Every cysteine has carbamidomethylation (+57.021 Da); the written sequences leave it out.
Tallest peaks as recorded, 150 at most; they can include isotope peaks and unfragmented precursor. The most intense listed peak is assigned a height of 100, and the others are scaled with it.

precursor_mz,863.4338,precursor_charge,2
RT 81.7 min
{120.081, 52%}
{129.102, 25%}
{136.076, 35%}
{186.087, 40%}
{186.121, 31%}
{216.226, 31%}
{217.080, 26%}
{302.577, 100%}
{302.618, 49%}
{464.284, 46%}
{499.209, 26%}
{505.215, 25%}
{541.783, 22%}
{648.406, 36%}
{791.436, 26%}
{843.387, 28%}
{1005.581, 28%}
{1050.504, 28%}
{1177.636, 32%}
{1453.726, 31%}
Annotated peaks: F immonium at 120.08, y1-18 at 129.10, b2 at 186.09, y4 at 464.28, y6 at 648.41, y11 at 1177.64
Plausible peptides:
1. GQSEFTAEEVALGFLK	probable
Formula: C78H120N18O26 | Theoretical neutral mass: 1724.8621 Da | Mass error: -5.3 ppm | Intensity explained: 32% | Cleavages seen: 4 of 15 | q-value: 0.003 | Source protein: Hydantoinase B/oxoprolinase domain-containing protein (ASPBRDRAFT_173442, A0A1L9UNB9) | Location: 448-463 | Protein's organism: Aspergillus brasiliensis | Measured neutral mass: 1724.853 Da

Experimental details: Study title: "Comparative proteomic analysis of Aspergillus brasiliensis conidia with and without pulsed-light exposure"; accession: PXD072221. The sample comes from Aspergillus brasiliensis CBS 101740. Conditions of this sample: strain: CBS 101740; material: conidia; treatment: untreated control; dose: 0 J/cm2. Proteolysis: trypsin. Acquired on Q Exactive HF.